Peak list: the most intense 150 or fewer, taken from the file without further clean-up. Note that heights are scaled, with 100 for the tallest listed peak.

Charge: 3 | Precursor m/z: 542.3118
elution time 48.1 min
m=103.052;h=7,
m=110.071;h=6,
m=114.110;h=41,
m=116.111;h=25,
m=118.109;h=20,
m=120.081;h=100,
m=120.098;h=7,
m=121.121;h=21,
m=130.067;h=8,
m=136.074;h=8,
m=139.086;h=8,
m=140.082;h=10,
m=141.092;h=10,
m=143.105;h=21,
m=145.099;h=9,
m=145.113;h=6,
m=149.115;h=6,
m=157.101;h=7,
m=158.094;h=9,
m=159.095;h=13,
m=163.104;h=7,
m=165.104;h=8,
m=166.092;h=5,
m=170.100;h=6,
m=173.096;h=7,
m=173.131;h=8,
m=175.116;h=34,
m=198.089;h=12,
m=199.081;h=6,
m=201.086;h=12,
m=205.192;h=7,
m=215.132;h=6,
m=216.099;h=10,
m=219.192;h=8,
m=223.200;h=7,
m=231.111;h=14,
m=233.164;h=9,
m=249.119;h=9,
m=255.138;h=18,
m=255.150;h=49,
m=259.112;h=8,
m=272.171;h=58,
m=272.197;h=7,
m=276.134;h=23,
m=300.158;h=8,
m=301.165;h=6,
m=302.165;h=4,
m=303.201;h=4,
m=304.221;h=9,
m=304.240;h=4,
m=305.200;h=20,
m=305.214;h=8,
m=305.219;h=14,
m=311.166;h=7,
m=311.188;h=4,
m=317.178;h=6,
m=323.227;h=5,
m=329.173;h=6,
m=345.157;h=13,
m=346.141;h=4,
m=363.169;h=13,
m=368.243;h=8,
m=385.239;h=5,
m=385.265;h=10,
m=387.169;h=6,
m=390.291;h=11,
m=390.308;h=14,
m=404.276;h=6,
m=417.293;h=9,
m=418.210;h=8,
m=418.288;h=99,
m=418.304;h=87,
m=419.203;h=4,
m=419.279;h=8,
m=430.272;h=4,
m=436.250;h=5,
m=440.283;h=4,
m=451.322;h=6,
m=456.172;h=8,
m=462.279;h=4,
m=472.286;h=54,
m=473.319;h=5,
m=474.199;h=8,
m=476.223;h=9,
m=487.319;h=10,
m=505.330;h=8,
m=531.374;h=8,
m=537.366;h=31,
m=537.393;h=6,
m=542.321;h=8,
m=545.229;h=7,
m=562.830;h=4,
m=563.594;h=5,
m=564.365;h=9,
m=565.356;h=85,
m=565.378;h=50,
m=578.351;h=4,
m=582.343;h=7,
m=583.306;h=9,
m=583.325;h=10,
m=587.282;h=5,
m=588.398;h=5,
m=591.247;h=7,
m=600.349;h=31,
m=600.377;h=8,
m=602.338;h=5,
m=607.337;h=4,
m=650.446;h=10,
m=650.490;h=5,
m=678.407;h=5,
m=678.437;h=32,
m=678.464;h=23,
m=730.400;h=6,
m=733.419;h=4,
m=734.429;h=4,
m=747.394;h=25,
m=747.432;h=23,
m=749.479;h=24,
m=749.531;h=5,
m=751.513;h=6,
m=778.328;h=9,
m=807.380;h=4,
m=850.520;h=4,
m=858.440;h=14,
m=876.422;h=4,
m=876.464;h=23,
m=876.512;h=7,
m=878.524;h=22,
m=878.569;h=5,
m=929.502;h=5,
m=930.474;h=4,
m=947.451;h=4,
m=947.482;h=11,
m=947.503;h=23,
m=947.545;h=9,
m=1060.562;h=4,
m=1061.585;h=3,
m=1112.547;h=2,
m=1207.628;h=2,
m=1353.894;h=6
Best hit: (itraq8)-LFLAEFQSIPR
Match confidence: secure, 99%
Monoisotopic mass: 1623.9291 Da | Mass error: -9.6 ppm | Matched intensity: 38% | Bonds covered: 9 of 10 | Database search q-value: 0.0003 | Organism: Felis catus | Precursor neutral mass: 1623.914 Da | Order not shown by the fragments: S8-I9
Fragment annotation: 418.304 b1, 565.356 b2, 272.171 y2, 472.286 y4, 114.110 reporter, 175.116 y1, 678.437 b3, 537.366 a2, 600.349 y5, 116.111 reporter, 749.479 b4, 876.464 y7, 947.503 y8, 878.524 b5, 121.121 reporter, 118.109 reporter, 390.308 a1, 858.440 y7-H2O, 650.446 a3, 583.325 y5-NH3, 158.094 y1-NH3, 305.214 cleaved tag, 582.343 y5-H2O, 730.400 y6-NH3, 1060.562 y9, 930.474 y8-NH3, 1207.628 y10

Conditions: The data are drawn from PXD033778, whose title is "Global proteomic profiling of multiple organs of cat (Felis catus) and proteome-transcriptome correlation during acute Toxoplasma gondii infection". The sample analysed here came from Felis catus. Conditions of this sample: time: 7 days post-infection. Peptides were produced with trypsin as the protease. The instrument used was TripleTOF 5600.